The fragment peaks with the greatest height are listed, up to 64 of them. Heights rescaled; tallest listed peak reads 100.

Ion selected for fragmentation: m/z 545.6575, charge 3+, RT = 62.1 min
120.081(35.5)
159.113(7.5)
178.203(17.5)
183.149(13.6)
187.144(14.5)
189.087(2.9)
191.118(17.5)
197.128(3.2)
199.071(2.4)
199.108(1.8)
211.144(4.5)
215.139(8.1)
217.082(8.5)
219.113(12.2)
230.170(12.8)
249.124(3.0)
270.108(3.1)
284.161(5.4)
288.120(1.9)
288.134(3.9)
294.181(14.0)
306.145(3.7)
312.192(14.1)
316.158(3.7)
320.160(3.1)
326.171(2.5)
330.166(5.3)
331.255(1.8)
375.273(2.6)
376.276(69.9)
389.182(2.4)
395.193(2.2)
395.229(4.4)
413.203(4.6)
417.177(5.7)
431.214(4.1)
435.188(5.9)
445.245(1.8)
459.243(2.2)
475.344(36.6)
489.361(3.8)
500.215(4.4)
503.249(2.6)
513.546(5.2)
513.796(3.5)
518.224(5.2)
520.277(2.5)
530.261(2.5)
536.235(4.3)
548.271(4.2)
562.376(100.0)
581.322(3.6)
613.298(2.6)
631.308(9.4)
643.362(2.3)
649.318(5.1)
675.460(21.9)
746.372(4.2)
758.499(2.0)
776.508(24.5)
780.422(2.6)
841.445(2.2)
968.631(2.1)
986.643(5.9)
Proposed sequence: FASEITPITISVK(tmt)
Confidence: 99%
Calculated monoisotopic mass: 1633.9494 Da; Matched intensity: 82%; Protein match: Acetyl-CoA acetyltransferase, mitochondrial (Acat1, Q8QZT1); Residues: 228-240; Protein's organism: Mus musculus
Ion assignments: F immonium (120.081); internal-PI-28 (183.149); internal-IT-28 (187.144); internal-SE-28 (189.087); a2 (191.118); internal-IT-18 (197.128); internal-SE-18 (199.071); internal-TP (199.108); internal-PI (211.144); internal-IT (215.139); internal-SE (217.082); b2 (219.113); tag ion (230.170); internal-ASE-18 (270.108); internal-ASE (288.120); b3-18 (288.134); internal-ITP-18 (294.181); b3 (306.145); internal-ITP (312.192); internal-SEI (330.166); y1 (376.276); b4-18 (417.177); internal-SEIT (431.214); b4 (435.188); y2 (475.344); a5 (520.277); b5-18 (530.261); b5 (548.271); y3 (562.376); b6-18 (631.308); b6 (649.318); y4 (675.460); b7 (746.372); y5-18 (758.499); y5 (776.508); b8-18 (841.445); y7-18 (968.631); y7 (986.643)

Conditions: The sample is from Mus musculus. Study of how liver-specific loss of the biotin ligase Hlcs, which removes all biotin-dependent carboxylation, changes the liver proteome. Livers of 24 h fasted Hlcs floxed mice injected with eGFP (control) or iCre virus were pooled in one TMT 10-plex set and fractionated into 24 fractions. Experimental condition: run type: fraction series; material: liver; genotype: Hlcs floxed; time: 24 h fasted; tmt mix: eGFP-injected control and iCre-injected Hlcs liver knockout; fraction: 6. Digest: trypsin. The measurements used Orbitrap Fusion Lumos as the mass spectrometer and HCD for fragmentation.